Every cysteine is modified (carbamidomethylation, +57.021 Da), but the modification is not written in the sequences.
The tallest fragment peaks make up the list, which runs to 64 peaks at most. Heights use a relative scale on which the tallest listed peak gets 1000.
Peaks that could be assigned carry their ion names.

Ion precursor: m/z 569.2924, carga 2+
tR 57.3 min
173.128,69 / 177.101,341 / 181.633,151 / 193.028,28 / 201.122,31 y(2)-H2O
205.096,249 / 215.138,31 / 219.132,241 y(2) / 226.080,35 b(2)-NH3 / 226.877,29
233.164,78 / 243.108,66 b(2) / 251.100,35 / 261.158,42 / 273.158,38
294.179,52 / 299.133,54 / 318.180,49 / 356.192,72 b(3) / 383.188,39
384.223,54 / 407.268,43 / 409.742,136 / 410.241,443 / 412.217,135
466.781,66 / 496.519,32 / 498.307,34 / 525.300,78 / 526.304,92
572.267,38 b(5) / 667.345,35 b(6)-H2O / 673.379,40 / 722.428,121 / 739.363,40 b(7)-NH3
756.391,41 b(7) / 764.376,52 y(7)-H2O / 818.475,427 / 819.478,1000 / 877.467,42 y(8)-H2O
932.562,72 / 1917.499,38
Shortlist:
1. NQLESIAYSL (confidence 90%)
Formula: C50H80N12O18
Precursor mass error: -1.0 ppm
Share of listed intensity explained: 15%
Cleavage: one end was not made by the enzyme
Stretches of unproven order: N1-Q2, E4-S5, I6-A7, S9-L10

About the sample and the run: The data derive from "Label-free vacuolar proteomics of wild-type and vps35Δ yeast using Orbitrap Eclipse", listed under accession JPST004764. The specimen is from Saccharomyces cerevisiae. Experimental condition: strain: BY4741; material: isolated vacuoles; genotype: wild type; time: stationary phase. Proteins were digested with trypsin. Acquisition details: instrument Orbitrap Eclipse, fragmentation HCD.